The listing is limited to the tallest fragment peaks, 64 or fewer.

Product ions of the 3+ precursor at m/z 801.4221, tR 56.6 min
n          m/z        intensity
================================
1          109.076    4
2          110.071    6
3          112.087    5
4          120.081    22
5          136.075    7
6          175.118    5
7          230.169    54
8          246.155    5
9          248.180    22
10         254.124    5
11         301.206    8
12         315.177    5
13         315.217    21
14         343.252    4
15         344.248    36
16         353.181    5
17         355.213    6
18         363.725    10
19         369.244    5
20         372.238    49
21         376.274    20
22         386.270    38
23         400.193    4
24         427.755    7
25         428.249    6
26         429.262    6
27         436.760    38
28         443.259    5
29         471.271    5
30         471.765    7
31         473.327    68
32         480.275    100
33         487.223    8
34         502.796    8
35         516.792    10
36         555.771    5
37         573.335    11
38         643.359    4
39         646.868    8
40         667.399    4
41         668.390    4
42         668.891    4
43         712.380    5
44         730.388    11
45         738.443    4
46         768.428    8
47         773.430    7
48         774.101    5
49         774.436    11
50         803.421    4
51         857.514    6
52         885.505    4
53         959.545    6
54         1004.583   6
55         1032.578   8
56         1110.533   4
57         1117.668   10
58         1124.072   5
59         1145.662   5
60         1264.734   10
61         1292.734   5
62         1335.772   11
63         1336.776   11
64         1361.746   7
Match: [TMT6plex]-RPPSAFFLFC[Trioxidation]SENRPK[TMT6plex]
Reliability: 90%
Could also be: none close
Chemical formula: C103[13C]8H170N26[15N]2O29S; Theoretical neutral mass: 2401.2618 Da; Error: -7.2 ppm; Explained intensity: 71%; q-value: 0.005; From protein: High mobility group protein B2 (Hmgb2, P30681); Position in protein: 97-112; Neutral mass: 2401.244 Da; Order taken from the database: P2-A5
Ions assigned: 480.275 = y6(2+), 473.327 = y2, 230.169 = cleaved tag, 372.238 = y4(2+), 436.760 = y5(2+), 386.270 = b1, 120.081 = imm(F), 315.217 = y3(2+), 376.274 = y1, 573.335 = b8(2+), 363.725 = y4-NH3(2+), 1117.668 = a8, 1264.734 = a9, 516.792 = b7(2+), 487.223 = internal-SENR, 646.868 = b9(2+), 1032.578 = b7, 471.765 = y6-NH3(2+), 427.755 = y5-H2O(2+), 959.545 = y6, 857.514 = a6, 1004.583 = a7, 428.249 = y5-NH3(2+), 1145.662 = b8, 353.181 = internal-PPSA, 112.087 = imm(R-NH3), 471.271 = y6-H2O(2+), 443.259 = b6(2+), 555.771 = y7(2+), 1292.734 = b9, 885.505 = b6, 400.193 = internal-ENR, 738.443 = b5, 1110.533 = y7

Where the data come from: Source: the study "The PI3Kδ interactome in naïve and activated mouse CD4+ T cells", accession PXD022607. The sample material stems from Mus musculus. Protein cleavage by trypsin. Which instrument and fragmentation? Q Exactive Plus and HCD.